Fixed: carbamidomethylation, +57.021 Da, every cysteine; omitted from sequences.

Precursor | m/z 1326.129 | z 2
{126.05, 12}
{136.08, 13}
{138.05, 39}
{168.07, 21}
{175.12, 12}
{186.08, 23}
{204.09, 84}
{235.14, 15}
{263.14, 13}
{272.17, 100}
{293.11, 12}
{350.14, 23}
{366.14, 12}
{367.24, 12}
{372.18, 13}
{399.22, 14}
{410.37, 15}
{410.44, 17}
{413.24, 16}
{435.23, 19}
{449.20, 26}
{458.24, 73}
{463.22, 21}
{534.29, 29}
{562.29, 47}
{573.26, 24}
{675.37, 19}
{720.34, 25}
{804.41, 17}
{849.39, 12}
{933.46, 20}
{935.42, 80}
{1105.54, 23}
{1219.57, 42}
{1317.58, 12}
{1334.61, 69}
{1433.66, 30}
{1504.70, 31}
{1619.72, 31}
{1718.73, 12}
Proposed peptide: VYEGLIEEVDAVDNGISQFDGEPR (prob. 99%)
Formula: C115H175N29O43
Calculated mass: 2650.2399 Da
Cleavages seen: 18 of 23
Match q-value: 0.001
Protein match: Uncharacterized protein (DPMN_000786, A0A9D4MHB6)
Precursor neutral mass: 2650.243 Da
Termini: one end was not made by the enzyme
Order taken from the database: V1-Y2, E3-G4, G15-I16, S17-Q18, G21-E22
Ions assigned:
- 136.08: imm. Y
- 175.12: y1
- 235.14: a2
- 263.14: b2
- 272.17: y2
- 293.11: YE internal
- 350.14: YEG internal
- 372.18: IEE internal
- 413.24: EGLI internal
- 449.20: b4
- 458.24: y4
- 463.22: YEGL internal
- 534.29: a5
- 562.29: b5
- 573.26: y5
- 675.37: b6
- 720.34: y6
- 804.41: b7
- 933.46: b8
- 935.42: y8
- 1105.54: y10
- 1219.57: y11
- 1317.58: y12-NH3
- 1334.61: y12
- 1433.66: y13
- 1504.70: y14
- 1619.72: y15

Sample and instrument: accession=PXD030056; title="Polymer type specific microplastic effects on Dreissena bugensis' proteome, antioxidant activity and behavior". Species: Dreissena rostriformis bugensis. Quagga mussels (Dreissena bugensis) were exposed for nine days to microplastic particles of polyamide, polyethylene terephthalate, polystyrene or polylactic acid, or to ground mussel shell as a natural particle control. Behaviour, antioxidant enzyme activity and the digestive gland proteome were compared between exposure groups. Sample details: material: digestive gland. Digestion: trypsin. Recorded on Q Exactive HF-X.